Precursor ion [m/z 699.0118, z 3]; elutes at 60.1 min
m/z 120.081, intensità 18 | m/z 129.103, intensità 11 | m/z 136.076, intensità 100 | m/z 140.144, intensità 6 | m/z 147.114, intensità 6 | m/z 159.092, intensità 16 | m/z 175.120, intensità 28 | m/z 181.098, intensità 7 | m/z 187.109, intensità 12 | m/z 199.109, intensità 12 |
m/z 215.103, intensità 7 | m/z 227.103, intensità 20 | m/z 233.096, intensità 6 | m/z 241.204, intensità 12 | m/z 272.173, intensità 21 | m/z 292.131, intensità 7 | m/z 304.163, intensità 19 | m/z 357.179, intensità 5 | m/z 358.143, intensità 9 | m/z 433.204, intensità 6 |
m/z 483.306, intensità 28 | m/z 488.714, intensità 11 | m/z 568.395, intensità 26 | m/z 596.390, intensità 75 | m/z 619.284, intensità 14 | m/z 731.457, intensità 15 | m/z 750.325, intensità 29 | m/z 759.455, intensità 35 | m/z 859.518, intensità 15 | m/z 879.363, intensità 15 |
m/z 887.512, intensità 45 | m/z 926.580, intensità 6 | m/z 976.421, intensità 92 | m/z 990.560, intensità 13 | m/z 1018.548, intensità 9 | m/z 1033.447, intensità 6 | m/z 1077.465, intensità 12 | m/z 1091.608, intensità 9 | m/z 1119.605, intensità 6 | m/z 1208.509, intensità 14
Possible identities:
1) RVINLYQMTPEMWEER (99%)
Modifications: none; Molecular formula: C92H143N25O27S2; Monoisotopic mass: 2094.0027 Da; Protein match: Merlin (NF2, P35240); Protein's organism: Homo sapiens; Precursor neutral mass: 2094.014 Da
Assigned peaks:
m/z 120.081, intensità 18 <unknown> | m/z 129.103, intensità 11 <unknown> | m/z 136.076, intensità 100 <immonium Y> | m/z 140.144, intensità 6 <unknown> | m/z 147.114, intensità 6 <unknown> | m/z 159.092, intensità 16 <immonium W> | m/z 175.120, intensità 28 <y1> | m/z 181.098, intensità 7 <int(TP-H2O)> | m/z 187.109, intensità 12 <unknown> | m/z 199.109, intensità 12 <int(TP)> |
m/z 215.103, intensità 7 <unknown> | m/z 227.103, intensità 20 <int(PE)> | m/z 233.096, intensità 6 <int(MT)> | m/z 241.204, intensità 12 <unknown> | m/z 272.173, intensità 21 <unknown> | m/z 292.131, intensità 7 <int(YQ)> | m/z 304.163, intensità 19 <y2> | m/z 357.179, intensità 5 <unknown> | m/z 358.143, intensità 9 <int(PEM)> | m/z 433.204, intensità 6 <y3> |
m/z 483.306, intensità 28 <b4> | m/z 488.714, intensità 11 <y7^2> | m/z 568.395, intensità 26 <a5> | m/z 596.390, intensità 75 <b5> | m/z 619.284, intensità 14 <y4> | m/z 731.457, intensità 15 <a6> | m/z 750.325, intensità 29 <y5> | m/z 759.455, intensità 35 <b6> | m/z 859.518, intensità 15 <a7> | m/z 879.363, intensità 15 <y6> |
m/z 887.512, intensità 45 <b7> | m/z 926.580, intensità 6 <unknown> | m/z 976.421, intensità 92 <y7> | m/z 990.560, intensità 13 <a8> | m/z 1018.548, intensità 9 <b8> | m/z 1033.447, intensità 6 <unknown> | m/z 1077.465, intensità 12 <y8> | m/z 1091.608, intensità 9 <a9> | m/z 1119.605, intensità 6 <b9> | m/z 1208.509, intensità 14 <y9>

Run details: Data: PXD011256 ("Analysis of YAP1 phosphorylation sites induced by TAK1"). Taxonomy: Homo sapiens. Experimental condition: strain: HEK293T; material: cells; genotype: Flag-YAP with HA-TAK1 kinase-dead overexpression; extract: anti-Flag immunoprecipitate (YAP). Enzyme used for proteolysis: trypsin. Which instrument and fragmentation? LTQ Orbitrap Elite and HCD.